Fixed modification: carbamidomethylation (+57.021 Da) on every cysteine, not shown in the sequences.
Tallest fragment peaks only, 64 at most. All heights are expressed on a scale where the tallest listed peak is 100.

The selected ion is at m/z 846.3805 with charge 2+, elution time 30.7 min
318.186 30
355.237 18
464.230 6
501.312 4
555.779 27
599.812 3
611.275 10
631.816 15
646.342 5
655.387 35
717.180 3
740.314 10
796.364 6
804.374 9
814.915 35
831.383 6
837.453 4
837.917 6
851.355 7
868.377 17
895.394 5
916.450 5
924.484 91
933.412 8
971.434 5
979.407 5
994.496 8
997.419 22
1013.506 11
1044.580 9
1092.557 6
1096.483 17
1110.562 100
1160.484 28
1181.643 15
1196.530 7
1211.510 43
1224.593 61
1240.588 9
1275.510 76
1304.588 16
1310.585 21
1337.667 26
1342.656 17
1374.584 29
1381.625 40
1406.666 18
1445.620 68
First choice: FVAVDYEQEM[+15.9949]ETSK
Confidence in the match: very strong, 99%
Mods: oxidation on M10
Elemental formula: C73H110N16O28S
Calculated monoisotopic mass: 1690.7396 Da
Error: +4.0 ppm
Precursor neutral mass: 1690.746 Da
Residues the ladder does not order: F1-V2, M10-K14
Marked peaks: b3+ at 318.186 | y5+ at 611.275 | y6+ at 740.314 | y7-CH4SO+ at 804.374 | y7-NH3+ at 851.355 | y7+ at 868.377 | y8-H2O+ at 979.407 | y8+ at 997.419 | y9-CH4SO+ at 1096.483 | y9+ at 1160.484 | b10-NH3+ at 1211.510 | y10+ at 1275.510 | y11-CH4SO+ at 1310.585 | y11+ at 1374.584 | y12-CH4SO+ at 1381.625 | y12+ at 1445.620

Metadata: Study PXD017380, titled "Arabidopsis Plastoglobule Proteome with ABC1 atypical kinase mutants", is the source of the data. The sample was sourced from Arabidopsis thaliana. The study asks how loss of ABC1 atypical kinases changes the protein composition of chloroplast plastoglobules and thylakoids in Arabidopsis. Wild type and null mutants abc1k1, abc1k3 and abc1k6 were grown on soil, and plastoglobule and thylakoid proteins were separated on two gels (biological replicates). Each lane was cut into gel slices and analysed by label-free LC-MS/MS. Sample details: strain: Col-0; time: 2.5 weeks growth; medium: soil, 16 hour photoperiod. Proteins were cut into peptides with trypsin. The peptides were measured on Q Exactive.